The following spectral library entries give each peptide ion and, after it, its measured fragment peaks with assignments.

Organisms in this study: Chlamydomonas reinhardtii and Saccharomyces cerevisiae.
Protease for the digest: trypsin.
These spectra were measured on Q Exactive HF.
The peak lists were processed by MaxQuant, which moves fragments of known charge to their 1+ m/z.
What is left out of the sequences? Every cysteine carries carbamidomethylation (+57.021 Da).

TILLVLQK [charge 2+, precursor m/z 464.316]
70.0658 14
72.0814 10 immonium V
74.0607 4 a1
84.0811 7 immonium K-NH3
85.0109 9
86.0971 40 immonium L/I
87.0269 3
92.0172 5
101.0711 5 immonium Q
103.0213 6
103.0392 4
110.0715 3
113.0599 4
118.9988 11
119.0523 4
120.0810 21
123.0807 3
129.1023 15 y1-H2O
130.0860 5 y1-NH3
134.9935 13
136.0759 8
143.1182 3
147.1126 7 y1
150.9704 2
153.0041 2
160.0422 2
166.9653 4
167.0195 5
175.1191 11
178.0536 6
183.1498 3
185.1652 5 int LV-CO
187.1443 100 a2
199.1802 5 int IL-CO
203.0198 3
210.0260 7
213.1601 4 int LV
215.1393 23 b2
223.4075 8
225.1106 7
227.1762 10 int IL
237.1226 3
237.1465 12
239.0894 5
242.1498 6 int LQ
251.1252 6
258.1445 8 y2-NH3
263.1257 6
275.1716 7 y2
279.1557 3
326.2451 10 int LLV
328.2238 3 b3
341.2189 3 int VLQ
359.0315 3
360.0304 3
361.0262 17
388.2552 7 y3
431.0896 4
454.3015 3 int LVLQ
485.2796 3
487.3235 4 y4
593.3373 3
600.4076 10 y5
713.4910 23 y6
Assignment confidence: 99%

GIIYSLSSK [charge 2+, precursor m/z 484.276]
69.0706 3
70.0658 16
72.0815 16
74.0607 2
75.0559 3
84.0451 6
84.0814 10 immonium K-NH3
85.0111 5
86.0970 100 immonium L/I
87.0558 2
101.0713 3
102.0554 3
103.0215 7
103.0396 8
110.0715 6
118.9987 3
119.0528 54
120.0811 16
121.0322 5
129.0654 3
129.1025 20 y1-H2O
130.0864 5 y1-NH3
134.9935 13
135.0476 63
136.0759 18 immonium Y
140.1073 2
143.0704 2
143.0818 2
143.1180 68 a2
147.1126 11 y1
153.0039 11
157.1340 8
158.0934 2
171.1132 22 b2
172.0722 2
173.1290 3 int SL-CO
175.1192 17
178.0529 4
185.1279 2
185.1654 3
187.1448 2
197.1292 2
201.1238 6 int SL
210.0256 4
223.6230 5
234.1454 8 y2
249.1599 11 int IY-CO
251.1023 2 int YS
272.1343 3
277.1550 3 int IY
284.1971 4 b3
287.0441 5
303.1659 2 y3-H2O
321.1777 15 y3
346.1745 5 int IYS-H2O
364.1863 2 int IYS
397.0216 2
434.2602 7 y4
468.2563 3
521.2941 21 y5
666.3487 2 y6-H2O
684.3556 31 y6
797.4459 9 y7
798.4371 5
Assignment confidence: 99%

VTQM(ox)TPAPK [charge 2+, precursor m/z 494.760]
70.0657 28 immonium P
72.0814 69 immonium V
74.0607 10 immonium T
84.0449 17 immonium Q-NH3
84.0814 41 immonium K-NH3
85.0112 12
86.0969 23
88.0399 7
92.0170 5
101.0714 19 immonium Q
102.0555 20
103.0215 20
103.0394 16
110.0714 13
112.0868 4
120.0810 50
121.0314 7
122.0814 28
127.0863 11
128.1070 15
129.0553 6
129.0660 23
129.1024 79 y1-H2O
130.0869 24 y1-NH3
134.9931 9
136.0637 5
136.0758 100
138.0553 7
143.1180 5
147.0766 29
147.1130 54 y1
152.0709 7
155.1177 5
158.0932 8
160.0422 7
173.1288 26 a2
175.0720 13
175.0893 9
175.1195 39
176.0205 11
178.0536 24
183.1133 5 b2-H2O
201.1238 23 b2
205.0367 6
210.0252 30
226.1191 12
230.1136 9
235.1442 32
244.1658 34 y2
245.0773 6
333.2128 7
412.2541 22 y4
445.2266 5 y8²⁺
468.2692 7
485.2843 7
513.2990 5 y5
569.3137 5
596.3414 7 y6-CH4SO
609.8302 5
633.3047 6
660.3414 20 y6
707.3771 6
771.3792 5 y7-NH3
788.4017 8 y7
Assignment confidence: 99%